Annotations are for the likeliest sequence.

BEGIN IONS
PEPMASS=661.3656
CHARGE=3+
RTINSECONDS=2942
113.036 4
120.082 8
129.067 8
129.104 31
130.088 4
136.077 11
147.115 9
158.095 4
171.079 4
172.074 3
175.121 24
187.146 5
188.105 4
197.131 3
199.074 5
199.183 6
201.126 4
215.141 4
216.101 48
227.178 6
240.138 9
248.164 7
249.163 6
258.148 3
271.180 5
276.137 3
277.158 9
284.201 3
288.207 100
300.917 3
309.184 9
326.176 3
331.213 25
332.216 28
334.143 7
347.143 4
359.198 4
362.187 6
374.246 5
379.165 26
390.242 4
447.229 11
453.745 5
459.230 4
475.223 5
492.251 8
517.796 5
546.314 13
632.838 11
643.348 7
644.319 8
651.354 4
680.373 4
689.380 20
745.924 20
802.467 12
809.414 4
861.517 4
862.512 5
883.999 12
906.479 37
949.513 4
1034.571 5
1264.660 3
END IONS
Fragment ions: 120.082 is immonium F | 129.104 is y1-H2O+ | 130.088 is y1-NH3+ | 136.077 is immonium Y | 147.115 is y1+ | 187.146 is int(LT-CO) | 188.105 is a2+ | 197.131 is int(LT-H2O) | 199.074 is b2-NH3+ | 199.183 is int(LI-CO) | 215.141 is int(LT) | 216.101 is b2+ | 227.178 is int(LI) | 240.138 is int(EK-H2O) | 248.164 is y2+ | 249.163 is int(YL-CO) | 258.148 is int(EK) | 277.158 is int(YL) | 359.198 is int(TEK) | 379.165 is b3+ | 390.242 is int(YLI) | 453.745 is y9++ | 475.223 is b4-NH3+ | 492.251 is b4+ | 517.796 is y10++ | 632.838 is y12++ | 651.354 is y6+ | 680.373 is y13-H2O++ | 689.380 is y13++ | 745.924 is y14++ | 802.467 is y15++ | 883.999 is y16++ | 906.479 is y9+ | 1034.571 is y10+ | 1264.660 is y12+
Call: TNYLILTEKPSAAANFTK, 0.99
Modified residues: none | Calculated mass: 1981.0520 Da | Mass error: +11.6 ppm | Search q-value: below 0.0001 | Measured neutral mass: 1981.075 Da

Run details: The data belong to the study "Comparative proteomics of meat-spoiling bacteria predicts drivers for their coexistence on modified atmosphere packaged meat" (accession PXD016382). The sample: material: bacterial cells; medium: meat simulation medium; time: exponential growth phase. Proteolysis was carried out with trypsin. Mass spectrometer: Q Exactive HF-X. Fragmentation method: HCD.